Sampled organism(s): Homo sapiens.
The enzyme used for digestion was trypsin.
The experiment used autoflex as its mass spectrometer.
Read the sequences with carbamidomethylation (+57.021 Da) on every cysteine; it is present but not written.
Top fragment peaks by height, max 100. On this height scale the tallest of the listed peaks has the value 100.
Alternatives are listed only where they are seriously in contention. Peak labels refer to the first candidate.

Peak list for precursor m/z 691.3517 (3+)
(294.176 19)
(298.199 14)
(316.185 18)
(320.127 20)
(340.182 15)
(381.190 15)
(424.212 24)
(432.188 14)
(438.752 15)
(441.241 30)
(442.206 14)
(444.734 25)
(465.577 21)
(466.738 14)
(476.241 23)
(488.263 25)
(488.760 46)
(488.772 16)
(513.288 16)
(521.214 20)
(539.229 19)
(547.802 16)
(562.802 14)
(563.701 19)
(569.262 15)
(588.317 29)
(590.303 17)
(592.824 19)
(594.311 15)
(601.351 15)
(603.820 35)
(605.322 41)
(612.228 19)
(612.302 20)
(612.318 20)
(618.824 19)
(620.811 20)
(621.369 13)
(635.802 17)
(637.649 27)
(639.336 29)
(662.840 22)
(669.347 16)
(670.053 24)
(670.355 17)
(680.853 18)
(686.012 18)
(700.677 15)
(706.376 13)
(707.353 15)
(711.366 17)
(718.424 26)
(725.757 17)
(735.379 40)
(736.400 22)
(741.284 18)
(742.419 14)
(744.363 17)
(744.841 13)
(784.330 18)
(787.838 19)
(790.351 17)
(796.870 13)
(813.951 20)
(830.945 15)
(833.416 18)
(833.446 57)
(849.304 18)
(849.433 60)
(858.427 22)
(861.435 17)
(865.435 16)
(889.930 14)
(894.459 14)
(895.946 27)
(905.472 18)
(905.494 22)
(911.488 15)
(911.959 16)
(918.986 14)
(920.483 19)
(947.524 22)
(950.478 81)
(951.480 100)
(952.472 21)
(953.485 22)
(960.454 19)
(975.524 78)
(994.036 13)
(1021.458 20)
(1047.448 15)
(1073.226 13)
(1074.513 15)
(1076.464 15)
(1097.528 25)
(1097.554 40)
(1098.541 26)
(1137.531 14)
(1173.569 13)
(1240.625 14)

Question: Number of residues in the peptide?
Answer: 17 amino acid residues.

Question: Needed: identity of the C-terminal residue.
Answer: Lysine, i.e. K.

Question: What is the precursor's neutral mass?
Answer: 2071.033 Da, calculated as (m/z − 1.00728) × 3.

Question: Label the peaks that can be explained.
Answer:
950.478,y(7)
975.524,b(9)
849.433,y(6)
833.446,b(7)
1097.554,y(8)
735.379,y(5)
603.820,b(11)-NH3++
639.336,internal PELIDA
588.317,y(4)
718.424,b(6)
488.263,b(9)++
947.524,a(9)
612.318,b(11)++
294.176,y(2)
669.347,b(12)++
466.738,y(7)-H2O++

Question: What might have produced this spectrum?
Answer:
- KHPELIDAAFTNFFFFK (99%)